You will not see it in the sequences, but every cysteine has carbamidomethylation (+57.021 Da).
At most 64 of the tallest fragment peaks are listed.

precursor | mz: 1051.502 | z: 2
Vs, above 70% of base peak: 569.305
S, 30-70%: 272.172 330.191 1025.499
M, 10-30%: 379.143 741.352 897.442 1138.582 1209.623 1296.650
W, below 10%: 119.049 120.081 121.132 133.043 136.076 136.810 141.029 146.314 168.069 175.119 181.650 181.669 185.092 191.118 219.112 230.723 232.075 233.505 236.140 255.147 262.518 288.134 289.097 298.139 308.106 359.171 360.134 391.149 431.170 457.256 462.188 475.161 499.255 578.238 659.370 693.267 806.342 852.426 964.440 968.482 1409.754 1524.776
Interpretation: AFCAGADLSALGAGVGDPAEPR - 0.99
Modifications: only the fixed ones
Monoisotopic mass: 2100.9899 Da
Explained intensity: 73%
Bonds covered: 14 of 21
From protein: Probable enoyl-CoA hydratase EchA14 (echA14, P9WNN5)
Measured neutral mass: 2100.989 Da
Matched peaks:
y5	569.31
y2	272.17
y11	1025.50
y14	1296.65
y12	1138.58
y9	897.44
b3	379.14
y7	741.35
y13	1209.62
y10	968.48
y1	175.12
immonium C(cam)	133.04
b7	693.27
immonium F	120.08
a2	191.12
internal CAGA	360.13
b2	219.11
y16	1524.78
b6	578.24
internal CAG	289.10
internal CA	232.08
internal PAE	298.14
b8	806.34
y2-NH3	255.15
internal FC	308.11

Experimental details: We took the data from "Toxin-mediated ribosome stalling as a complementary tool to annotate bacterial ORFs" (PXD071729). In terms of species, the sample is from Mycobacterium tuberculosis H37Rv. Digestion of the proteins employed trypsin. Instrument | Orbitrap Eclipse.